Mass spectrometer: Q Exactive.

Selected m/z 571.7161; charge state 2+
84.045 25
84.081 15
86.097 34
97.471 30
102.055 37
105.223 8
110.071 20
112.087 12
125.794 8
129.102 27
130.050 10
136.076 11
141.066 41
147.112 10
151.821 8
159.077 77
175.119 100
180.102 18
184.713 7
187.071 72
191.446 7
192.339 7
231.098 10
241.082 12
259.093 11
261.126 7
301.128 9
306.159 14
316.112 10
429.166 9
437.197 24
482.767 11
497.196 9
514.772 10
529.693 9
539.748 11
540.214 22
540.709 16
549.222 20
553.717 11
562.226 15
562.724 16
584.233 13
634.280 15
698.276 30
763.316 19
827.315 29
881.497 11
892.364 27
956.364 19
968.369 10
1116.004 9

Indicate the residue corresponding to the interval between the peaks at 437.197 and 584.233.
The match is methionine (M) with oxidation: gap 147.036, residue mass 147.035.

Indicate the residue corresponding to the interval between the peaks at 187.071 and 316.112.
Taking the difference yields 129.041, in agreement with glutamate (E), residue mass 129.043.

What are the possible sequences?
* GEEENM(ox)MMR: 0.90
* GEEENMM(ox)MR: 0.05
These differ only in where the modification sits.

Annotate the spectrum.
y1 +R	175.119
y2 +M	306.159
y3 +M	437.197
y4 +M(ox)	584.233
y5 +N	698.276
y6 +E	827.315
y7 +E	956.364
b2 +GE	187.071
b3 +E	316.112
y5-64	634.280
y6-64	763.316
y7-64	892.364
a2	159.077
imm E-18	84.045
imm E	102.055
imm R-17	112.087

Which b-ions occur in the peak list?
b2 and b3.

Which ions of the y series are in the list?
y1, y2, y3, y4, y5, y6 and y7.

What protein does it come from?
Probable ATP-dependent RNA helicase DDX20 (DDX20, Q9UHI6), residues 416 to 424.